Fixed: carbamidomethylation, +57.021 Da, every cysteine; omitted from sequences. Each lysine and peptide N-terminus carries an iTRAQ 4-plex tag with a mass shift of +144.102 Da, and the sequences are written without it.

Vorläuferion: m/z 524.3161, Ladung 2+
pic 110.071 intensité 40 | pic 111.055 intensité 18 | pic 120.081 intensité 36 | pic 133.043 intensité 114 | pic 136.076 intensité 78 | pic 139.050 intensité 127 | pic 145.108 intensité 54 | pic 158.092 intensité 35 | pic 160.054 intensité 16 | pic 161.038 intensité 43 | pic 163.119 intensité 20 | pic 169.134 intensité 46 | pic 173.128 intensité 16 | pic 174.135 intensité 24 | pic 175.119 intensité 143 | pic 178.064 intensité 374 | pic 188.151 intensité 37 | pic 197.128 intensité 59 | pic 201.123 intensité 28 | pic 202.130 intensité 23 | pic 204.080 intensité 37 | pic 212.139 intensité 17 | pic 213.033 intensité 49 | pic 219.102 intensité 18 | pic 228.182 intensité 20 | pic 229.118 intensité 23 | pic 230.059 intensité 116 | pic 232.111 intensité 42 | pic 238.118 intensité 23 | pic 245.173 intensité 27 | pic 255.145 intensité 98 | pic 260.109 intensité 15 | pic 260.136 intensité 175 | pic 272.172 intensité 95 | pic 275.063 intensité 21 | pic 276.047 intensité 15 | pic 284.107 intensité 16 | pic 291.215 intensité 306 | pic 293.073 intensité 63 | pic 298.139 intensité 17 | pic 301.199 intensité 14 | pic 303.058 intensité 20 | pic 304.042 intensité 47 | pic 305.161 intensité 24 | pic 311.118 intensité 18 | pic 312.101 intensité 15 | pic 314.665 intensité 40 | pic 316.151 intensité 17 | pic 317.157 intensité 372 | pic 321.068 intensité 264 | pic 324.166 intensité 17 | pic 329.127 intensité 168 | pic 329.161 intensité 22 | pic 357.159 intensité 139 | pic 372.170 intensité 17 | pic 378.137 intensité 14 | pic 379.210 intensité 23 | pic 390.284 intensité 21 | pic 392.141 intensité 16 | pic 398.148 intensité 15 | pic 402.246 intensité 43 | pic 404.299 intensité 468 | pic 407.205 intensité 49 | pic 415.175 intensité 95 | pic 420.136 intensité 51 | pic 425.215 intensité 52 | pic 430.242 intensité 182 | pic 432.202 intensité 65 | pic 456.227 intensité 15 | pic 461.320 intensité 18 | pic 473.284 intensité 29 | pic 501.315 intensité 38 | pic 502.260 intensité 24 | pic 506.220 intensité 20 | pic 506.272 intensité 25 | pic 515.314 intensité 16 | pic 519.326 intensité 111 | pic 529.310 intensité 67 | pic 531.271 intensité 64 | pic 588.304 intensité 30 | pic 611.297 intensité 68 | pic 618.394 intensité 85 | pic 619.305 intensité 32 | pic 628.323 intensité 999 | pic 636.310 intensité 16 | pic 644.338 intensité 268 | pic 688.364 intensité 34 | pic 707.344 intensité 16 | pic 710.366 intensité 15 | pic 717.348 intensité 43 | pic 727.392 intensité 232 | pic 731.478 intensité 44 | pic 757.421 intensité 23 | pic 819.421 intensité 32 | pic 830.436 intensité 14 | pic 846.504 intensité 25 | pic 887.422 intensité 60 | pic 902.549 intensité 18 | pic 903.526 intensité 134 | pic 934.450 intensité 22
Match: GDIVDIK
Reliability: 99%
Molecular formula: C41[13C]6H82N10[15N]2O14
Precursor error: -3.7 ppm
Backbone bonds with an ion: 6 of 6
Protein's organism: Mus musculus
Neutral mass: 1046.618 Da
Residues whose order the peaks leave open: none
What each peak is: 291.215 = y(1), 404.299 = y(2), 519.326 = y(3), 618.394 = y(4), 731.478 = y(5), 846.504 = y(6), 202.130 = b(1), 317.157 = b(2), 430.242 = b(3), 529.310 = b(4), 644.338 = b(5), 757.421 = b(6), 501.315 = y(3)-H2O, 174.135 = a(1), 402.246 = a(3), 515.314 = precursor-H2O++, 145.108 = intact tag

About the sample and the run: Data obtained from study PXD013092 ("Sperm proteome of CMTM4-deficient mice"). Origin (species): Mus musculus. Conditions of this sample: material: sperm; itraq mix: Cmtm4 knockout and wild type. Protein cleavage by trypsin. Data were collected on Q Exactive.